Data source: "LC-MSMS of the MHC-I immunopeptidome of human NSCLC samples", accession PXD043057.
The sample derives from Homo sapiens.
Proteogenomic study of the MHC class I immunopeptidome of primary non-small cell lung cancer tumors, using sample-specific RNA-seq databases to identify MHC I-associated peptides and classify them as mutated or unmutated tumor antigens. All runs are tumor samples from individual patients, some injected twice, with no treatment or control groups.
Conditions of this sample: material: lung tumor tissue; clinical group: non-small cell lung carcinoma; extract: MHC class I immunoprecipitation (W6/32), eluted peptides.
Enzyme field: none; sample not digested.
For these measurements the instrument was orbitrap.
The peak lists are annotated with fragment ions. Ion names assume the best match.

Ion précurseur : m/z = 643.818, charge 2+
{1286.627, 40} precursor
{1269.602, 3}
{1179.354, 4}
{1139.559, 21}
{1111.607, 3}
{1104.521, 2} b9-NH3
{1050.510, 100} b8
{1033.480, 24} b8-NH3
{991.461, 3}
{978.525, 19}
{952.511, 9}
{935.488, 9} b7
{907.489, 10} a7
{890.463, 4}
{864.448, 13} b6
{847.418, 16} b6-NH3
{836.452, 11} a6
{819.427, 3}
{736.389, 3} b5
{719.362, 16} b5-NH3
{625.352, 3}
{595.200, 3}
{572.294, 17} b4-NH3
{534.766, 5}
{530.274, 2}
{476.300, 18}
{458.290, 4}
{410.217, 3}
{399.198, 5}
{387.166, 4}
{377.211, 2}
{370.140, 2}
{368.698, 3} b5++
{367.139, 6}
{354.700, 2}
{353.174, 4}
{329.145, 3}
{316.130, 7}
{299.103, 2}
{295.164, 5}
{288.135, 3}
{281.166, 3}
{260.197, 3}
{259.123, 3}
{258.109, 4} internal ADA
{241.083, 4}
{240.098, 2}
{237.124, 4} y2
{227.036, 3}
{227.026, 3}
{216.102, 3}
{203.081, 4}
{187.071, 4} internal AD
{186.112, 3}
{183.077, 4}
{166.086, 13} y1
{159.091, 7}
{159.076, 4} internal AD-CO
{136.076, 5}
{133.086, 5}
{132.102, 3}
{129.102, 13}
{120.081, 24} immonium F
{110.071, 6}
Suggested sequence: RRFEFQADAF - 99%
Elemental formula: C59H83N17O16; Theoretical neutral mass: 1285.6204 Da; Explained intensity: 59%; Source protein: CAAX prenyl protease 1 homolog (ZMPSTE24, O75844); Protein positions: 412-421